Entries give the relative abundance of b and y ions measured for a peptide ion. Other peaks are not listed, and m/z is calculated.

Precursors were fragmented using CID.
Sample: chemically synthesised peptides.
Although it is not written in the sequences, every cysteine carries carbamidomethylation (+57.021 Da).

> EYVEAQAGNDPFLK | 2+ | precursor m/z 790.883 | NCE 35
260.197 370 <y2>
293.113 729 <b2>
392.182 746 <b3>
407.265 325 <y3>
431.227 17 <y8(2+)>
495.256 57 <y9(2+)>
504.318 9844 <y4>
521.224 909 <b4>
530.775 208 <y10(2+)>
592.261 1931 <b5>
595.296 703 <y11(2+)>
619.345 2917 <y5>
644.830 2920 <y12(2+)>
720.320 2637 <b6>
726.362 136 <y13(2+)>
733.388 1644 <y6>
790.409 9 <y7>
848.378 677 <b8>
861.446 10000 <y8>
962.421 1082 <b9>
989.505 4768 <y9>
1060.542 5146 <y10>
1077.448 3545 <b10>
1174.501 88 <b11>
1189.585 3711 <y11>
1288.653 901 <y12>
1321.570 537 <b12>
1434.654 2246 <b13>
1451.717 5 <y13>

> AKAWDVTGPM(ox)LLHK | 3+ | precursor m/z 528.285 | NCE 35
199.132 95 <y3(2+)>
200.139 944 <b2>
229.132 17 <b4(2+)>
271.176 196 <b3>
284.172 410 <y2>
329.191 66 <y5(2+)>
336.179 156 <b6(2+)>
377.718 1226 <y6(2+)>
386.703 371 <b7(2+)>
397.256 583 <y3>
406.228 2021 <y7(2+)>
415.214 259 <b8(2+)>
456.752 1835 <y8(2+)>
457.256 1835 <b4>
506.286 930 <y9(2+)>
510.340 781 <y4>
537.258 87 <b10(2+)>
563.800 831 <y10(2+)>
572.283 994 <b5>
593.800 153 <b11(2+)>
650.342 89 <b12(2+)>
656.840 2524 <y11(2+)>
657.375 2524 <y5>
671.351 1104 <b6>
692.358 10000 <y12(2+)>
718.871 1840 <b13(2+)>
754.428 1365 <y6>
756.406 1327 <y13(2+)>
772.399 548 <b7>
811.449 1760 <y7>
829.420 473 <b8>
912.497 948 <y8>
926.473 30 <b9>
1011.566 143 <y9>
1073.508 23 <b10>
1126.593 148 <y10>
1186.593 30 <b11>
1299.677 26 <b12>
1312.672 3 <y11>

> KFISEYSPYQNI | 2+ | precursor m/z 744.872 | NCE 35
246.145 758 <y2>
276.171 115 <b2>
374.203 446 <y3>
384.700 31 <b6(2+)>
389.255 1578 <b3>
428.216 95 <b7(2+)>
476.287 750 <b4>
537.267 257 <y4>
558.274 101 <b9(2+)>
605.329 1837 <b5>
622.303 742 <b10(2+)>
634.320 7397 <y5>
679.325 8267 <b11(2+)>
721.352 4602 <y6>
768.393 6357 <b6>
855.425 10000 <b7>
884.415 1144 <y7>
952.477 333 <b8>
1013.457 404 <y8>
1100.490 1729 <y9>
1115.541 2405 <b9>
1213.573 245 <y10>
1243.599 4370 <b10>
1357.642 99 <b11>
1360.642 49 <y11>

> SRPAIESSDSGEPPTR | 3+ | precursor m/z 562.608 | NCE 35
171.100 56 <b3(2+)>
175.119 158 <y1>
187.113 132 <y3(2+)>
235.640 2109 <y4(2+)>
244.140 699 <b2>
263.161 132 <b5(2+)>
276.167 209 <y2>
300.161 132 <y5(2+)>
327.682 327 <b6(2+)>
328.672 116 <y6(2+)>
341.193 129 <b3>
371.198 352 <b7(2+)>
372.188 392 <y7(2+)>
373.219 748 <y3>
412.230 332 <b4>
414.714 442 <b8(2+)>
470.272 7485 <y4>
472.228 1849 <b9(2+)>
473.217 452 <y9(2+)>
515.744 2549 <b10(2+)>
525.314 1057 <b5>
544.254 5029 <b11(2+)>
581.255 213 <y11(2+)>
599.315 2419 <y5>
608.776 10000 <b12(2+)>
637.797 182 <y12(2+)>
654.357 493 <b6>
656.336 1918 <y6>
657.302 786 <b13(2+)>
673.315 59 <y13(2+)>
721.842 660 <y14(2+)>
741.389 677 <b7>
743.368 1187 <y7>
756.352 593 <b15(2+)>
799.892 150 <y15(2+)>
828.421 202 <b8>
858.395 449 <y8>
943.448 263 <b9>
945.427 154 <y9>
1030.480 57 <b10>
1032.459 60 <y10>
1087.501 54 <b11>
1216.544 584 <b12>

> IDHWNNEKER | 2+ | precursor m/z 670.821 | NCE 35
304.162 393 <y2>
366.177 663 <b3>
390.675 61 <b6(2+)>
432.257 829 <y3>
488.236 260 <y7(2+)>
552.257 404 <b4>
556.765 10000 <y8(2+)>
561.299 659 <y4>
583.765 82 <b9(2+)>
614.279 1179 <y9(2+)>
780.342 327 <b6>
789.385 1426 <y6>
909.385 438 <b7>
975.464 2281 <y7>
1037.480 459 <b8>
1112.523 137 <y8>
1166.522 111 <b9>
1227.550 63 <y9>

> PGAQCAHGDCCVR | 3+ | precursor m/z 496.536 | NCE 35
155.081 460 <b2>
175.119 232 <y1>
226.119 466 <b3>
274.187 171 <y2>
297.628 156 <y4(2+)>
354.177 575 <b4>
355.141 111 <y5(2+)>
361.656 2279 <b7(2+)>
383.652 133 <y6(2+)>
390.166 416 <b8(2+)>
434.218 359 <y3>
447.680 1836 <b9(2+)>
452.182 2192 <y7(2+)>
487.700 323 <y8(2+)>
514.208 313 <b5>
527.695 83 <b10(2+)>
585.245 1033 <b6>
594.249 2169 <y4>
607.710 402 <b11(2+)>
631.745 1000 <y10(2+)>
657.245 169 <b12(2+)>
695.774 10000 <y12(2+)>
709.276 906 <y5>
722.304 246 <b7>
766.297 4961 <y6>
779.325 21 <b8>
894.352 43 <b9>
903.356 878 <y7>
974.393 278 <y8>
1054.383 15 <b10>
1134.424 154 <y9>
1214.414 4 <b11>
1262.482 2 <y10>

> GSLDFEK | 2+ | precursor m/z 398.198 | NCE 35
145.061 2050 <b2>
147.113 536 <y1>
258.145 504 <b3>
269.629 5 <y4(2+)>
276.155 300 <y2>
326.171 3572 <y5(2+)>
369.687 1365 <y6(2+)>
373.172 717 <b4>
423.224 1299 <y3>
520.240 293 <b5>
538.251 6714 <y4>
649.283 833 <b6>
651.335 10000 <y5>
738.367 9 <y6>

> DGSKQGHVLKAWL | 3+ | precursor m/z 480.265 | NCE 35
173.056 556 <b2>
259.160 229 <y4(2+)>
260.088 605 <b3>
287.135 221 <b6(2+)>
315.702 319 <y5(2+)>
318.181 782 <y2>
355.664 10000 <b7(2+)>
365.237 1230 <y6(2+)>
388.183 386 <b4>
389.218 1918 <y3>
405.199 4706 <b8(2+)>
433.766 1426 <y7(2+)>
461.741 527 <b9(2+)>
462.277 3916 <y8(2+)>
516.241 696 <b5>
517.313 3711 <y4>
525.788 2264 <b10(2+)>
526.306 2264 <y9(2+)>
561.307 2955 <b11(2+)>
573.263 860 <b6>
590.353 2060 <y10(2+)>
630.397 8650 <y5>
633.870 3217 <y11(2+)>
654.346 7363 <b12(2+)>
662.380 1159 <y12(2+)>
710.322 2517 <b7>
729.466 5152 <y6>
809.390 321 <b8>
866.525 67 <y7>
922.474 468 <b9>
923.546 320 <y8>
1050.569 93 <b10>
1051.605 78 <y9>
1121.606 15 <b11>
1179.700 44 <y10>

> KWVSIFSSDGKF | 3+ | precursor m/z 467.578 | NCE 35
158.094 6 <b2(2+)>
166.086 1007 <y1>
176.105 8 <y3(2+)>
233.618 53 <y4(2+)>
251.145 315 <b4(2+)>
277.134 1083 <y5(2+)>
294.181 665 <y2>
307.687 172 <b5(2+)>
315.182 97 <b2>
320.650 3362 <y6(2+)>
351.203 2382 <y3>
381.221 4719 <b6(2+)>
394.185 7354 <y7(2+)>
414.250 685 <b3>
424.737 3972 <b7(2+)>
466.230 36 <y4>
468.253 70 <b8(2+)>
494.243 233 <y9(2+)>
501.282 1295 <b4>
525.766 1660 <b9(2+)>
543.777 60 <y10(2+)>
553.262 3513 <y5>
554.277 1656 <b10(2+)>
614.366 10000 <b5>
618.325 4038 <b11(2+)>
636.817 264 <y11(2+)>
640.294 6123 <y6>
761.434 2776 <b6>
787.362 743 <y7>
848.466 477 <b7>
900.446 2 <y8>
935.499 23 <b8>
987.478 10 <y9>
1050.526 22 <b9>
1107.547 22 <b10>

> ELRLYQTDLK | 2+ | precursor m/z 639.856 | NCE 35
243.134 166 <b2>
260.197 4324 <y2>
338.195 64 <b5(2+)>
375.224 285 <y3>
399.235 215 <b3>
402.224 33 <b6(2+)>
452.748 20 <b7(2+)>
476.271 492 <y4>
510.261 112 <b8(2+)>
512.319 267 <b4>
518.793 235 <y8(2+)>
566.803 173 <b9(2+)>
575.335 5439 <y9(2+)>
604.330 279 <y5>
675.382 585 <b5>
767.393 377 <y6>
803.441 747 <b6>
880.477 429 <y7>
904.489 507 <b7>
1019.516 10000 <b8>
1036.579 62 <y8>
1132.600 2041 <b9>
1149.663 40 <y9>

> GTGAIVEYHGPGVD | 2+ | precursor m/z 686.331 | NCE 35
216.098 61 <b3>
233.113 101 <y2>
287.135 871 <b4>
290.135 11 <y3>
387.187 379 <y4>
400.219 1915 <b5>
437.190 432 <y8(2+)>
444.209 672 <y5>
486.725 209 <y9(2+)>
493.241 51 <b10(2+)>
499.287 1276 <b6>
541.767 276 <b11(2+)>
543.267 246 <y10(2+)>
570.278 1486 <b12(2+)>
578.785 250 <y11(2+)>
581.268 1761 <y6>
607.296 762 <y12(2+)>
619.812 6855 <b13(2+)>
628.330 1980 <b7>
657.820 454 <y13(2+)>
744.331 3660 <y7>
791.393 640 <b8>
873.374 7061 <y8>
928.452 1106 <b9>
972.442 10000 <y9>
985.474 461 <b10>
1082.526 113 <b11>
1085.526 2410 <y10>
1139.548 596 <b12>
1156.563 119 <y11>
1213.585 281 <y12>
1238.616 30 <b13>

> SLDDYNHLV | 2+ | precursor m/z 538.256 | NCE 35
201.123 2507 <b2>
231.170 174 <y2>
316.150 941 <b3>
323.171 12 <y5(2+)>
368.229 392 <y3>
423.175 386 <b7(2+)>
431.177 630 <b4>
438.198 242 <y7(2+)>
479.717 1984 <b8(2+)>
482.272 1367 <y4>
494.740 390 <y8(2+)>
594.241 508 <b5>
645.336 1315 <y5>
708.284 151 <b6>
760.362 1595 <y6>
845.342 437 <b7>
875.389 10000 <y7>
958.427 713 <b8>
988.473 17 <y8>

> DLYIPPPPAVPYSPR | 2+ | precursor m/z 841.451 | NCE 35
272.172 9 <y2>
359.204 7 <y3>
392.182 731 <b3>
395.216 1 <y7(2+)>
443.743 46 <y8(2+)>
492.269 992 <y9(2+)>
505.266 589 <b4>
522.267 5 <y4>
540.795 388 <y10(2+)>
589.322 10000 <y11(2+)>
602.318 76 <b5>
619.320 709 <y5>
645.864 303 <y12(2+)>
699.371 20 <b6>
718.388 50 <y6>
727.396 12 <y13(2+)>
783.938 30 <y14(2+)>
789.425 27 <y7>
796.424 13 <b7>
886.478 140 <y8>
893.477 2 <b8>
964.514 17 <b9>
983.531 314 <y9>
1063.582 437 <b10>
1080.584 223 <y10>
1160.635 2 <b11>
1177.636 2861 <y11>
1290.720 21 <y12>
1323.698 10 <b12>
1410.730 12 <b13>
1453.784 3 <y13>
1507.783 4 <b14>

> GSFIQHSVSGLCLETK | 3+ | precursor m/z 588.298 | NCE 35
189.105 51 <y3(2+)>
248.160 1300 <y2>
292.129 769 <b3>
325.663 1429 <y5(2+)>
335.669 169 <b6(2+)>
377.203 1675 <y3>
379.185 431 <b7(2+)>
382.205 1075 <y6(2+)>
405.213 2072 <b4>
410.715 1284 <y7(2+)>
428.719 5209 <b8(2+)>
454.231 7894 <y8(2+)>
472.235 1920 <b9(2+)>
490.287 2331 <y4>
503.766 1210 <y9(2+)>
533.272 643 <b5>
547.282 1007 <y10(2+)>
557.288 4685 <b11(2+)>
615.811 1945 <y11(2+)>
637.303 1260 <b12(2+)>
650.318 5679 <y5>
670.331 2025 <b6>
679.840 3709 <y12(2+)>
693.845 769 <b13(2+)>
736.382 6061 <y13(2+)>
757.363 1147 <b7>
758.367 1914 <b14(2+)>
763.402 1598 <y6>
808.891 1477 <b15(2+)>
809.917 6092 <y14(2+)>
820.423 3412 <y7>
853.433 895 <y15(2+)>
856.431 4006 <b8>
907.455 10000 <y8>
943.463 1239 <b9>
1000.485 638 <b10>
1006.524 55 <y9>
1093.556 124 <y10>
1113.569 359 <b11>